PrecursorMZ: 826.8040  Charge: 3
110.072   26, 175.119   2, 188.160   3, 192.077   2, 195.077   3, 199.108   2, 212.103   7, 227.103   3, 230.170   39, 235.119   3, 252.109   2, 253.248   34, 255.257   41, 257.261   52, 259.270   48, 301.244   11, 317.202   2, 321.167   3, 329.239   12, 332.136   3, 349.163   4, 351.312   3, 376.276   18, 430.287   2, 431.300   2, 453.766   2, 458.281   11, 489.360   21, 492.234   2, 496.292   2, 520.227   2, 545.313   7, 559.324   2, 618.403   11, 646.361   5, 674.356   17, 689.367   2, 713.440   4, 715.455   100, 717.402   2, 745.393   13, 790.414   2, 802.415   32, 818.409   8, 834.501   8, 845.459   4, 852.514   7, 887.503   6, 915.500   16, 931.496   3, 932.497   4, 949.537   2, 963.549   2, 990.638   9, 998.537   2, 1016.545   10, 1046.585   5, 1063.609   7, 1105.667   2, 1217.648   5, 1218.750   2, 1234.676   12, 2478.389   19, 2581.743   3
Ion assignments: {"y1": 376.276, "y3²⁺": 431.300, "y4": 990.638, "y5": 1105.667, "y6": 1218.750, "b1": 317.202, "b4": 689.367, "b5": 818.409, "b6": 931.496, "a5": 790.414, "parent": 2478.389, "whole tag": 230.170}
Sequence: [TMT6plex]-SSK[Succinyl]GELETVLDEQK[TMT6plex]K[TMT6plex]
Confidence: 40%

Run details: In terms of species, the sample is from Lathyrus oleraceus subsp. oleraceus. Sample details: material: seed protein isolate. The digesting enzyme was trypsin. Instrument for these spectra: Q Exactive.